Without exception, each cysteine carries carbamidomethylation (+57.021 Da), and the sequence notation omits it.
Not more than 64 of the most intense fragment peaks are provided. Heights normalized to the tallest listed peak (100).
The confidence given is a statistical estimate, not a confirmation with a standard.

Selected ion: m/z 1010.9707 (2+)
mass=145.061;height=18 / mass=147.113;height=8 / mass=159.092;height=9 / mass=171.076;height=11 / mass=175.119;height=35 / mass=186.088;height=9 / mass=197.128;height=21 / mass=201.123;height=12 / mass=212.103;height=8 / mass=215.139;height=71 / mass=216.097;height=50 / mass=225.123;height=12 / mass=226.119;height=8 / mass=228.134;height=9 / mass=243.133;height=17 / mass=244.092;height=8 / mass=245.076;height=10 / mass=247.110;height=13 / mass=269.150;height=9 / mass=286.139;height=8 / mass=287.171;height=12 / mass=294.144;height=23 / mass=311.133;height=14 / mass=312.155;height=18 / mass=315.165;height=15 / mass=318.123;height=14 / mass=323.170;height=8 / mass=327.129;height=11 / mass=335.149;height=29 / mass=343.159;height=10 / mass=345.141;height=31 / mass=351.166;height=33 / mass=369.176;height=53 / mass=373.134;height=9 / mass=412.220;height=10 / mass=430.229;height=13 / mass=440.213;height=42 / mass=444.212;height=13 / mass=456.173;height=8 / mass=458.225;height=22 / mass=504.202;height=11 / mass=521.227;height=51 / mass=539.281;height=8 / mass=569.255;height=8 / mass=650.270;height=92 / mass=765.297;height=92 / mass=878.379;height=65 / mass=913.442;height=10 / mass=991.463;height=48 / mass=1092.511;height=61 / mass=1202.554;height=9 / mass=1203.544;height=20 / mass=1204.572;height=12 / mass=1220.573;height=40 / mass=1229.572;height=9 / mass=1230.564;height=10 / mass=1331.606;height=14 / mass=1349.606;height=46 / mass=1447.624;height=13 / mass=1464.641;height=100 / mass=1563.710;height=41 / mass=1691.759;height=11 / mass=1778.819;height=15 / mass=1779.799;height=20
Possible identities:
#1 EISGAVDEQTLIDEWCR (confident)
Mods: only the fixed ones
Calculated monoisotopic mass: 2019.9208 Da
Mass error: +3.0 ppm
Intensity explained: 78%
Bond coverage: 14 of 16
Precursor neutral mass: 2019.927 Da
Annotated peaks: 145.061 int(SG), 159.092 W immonium, 175.119 y1, 201.123 int(IS), 215.139 a2, 216.097 int(SGA), 225.123 b2-18, 228.134 int(GAV), 243.133 b2, 245.076 int(DE), 286.139 int(AVD), 312.155 b3-18, 315.165 int(SGAV), 318.123 y2-17, 335.149 y2, 343.159 int(GAVD), 369.176 b4-18, 373.134 int(DEQ), 430.229 a5, 440.213 b5-18, 458.225 b5, 504.202 y3-17, 521.227 y3, 539.281 b6-18, 650.270 y4, 765.297 y5, 878.379 y6, 991.463 y7, 1092.511 y8, 1202.554 y9-18, 1203.544 y9-17, 1220.573 y9, 1331.606 y10-18, 1349.606 y10, 1447.624 y11-17, 1464.641 y11, 1563.710 y12, 1691.759 y14

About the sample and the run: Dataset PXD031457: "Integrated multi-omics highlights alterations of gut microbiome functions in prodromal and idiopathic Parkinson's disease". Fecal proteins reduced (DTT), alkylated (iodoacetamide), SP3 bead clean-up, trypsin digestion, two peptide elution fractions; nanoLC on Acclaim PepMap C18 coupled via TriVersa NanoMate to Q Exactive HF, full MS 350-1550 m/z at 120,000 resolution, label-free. Recorded for this sample: organism: human gut metagenome; material: feces. The sample was digested using trypsin. The instrument was Q Exactive HF.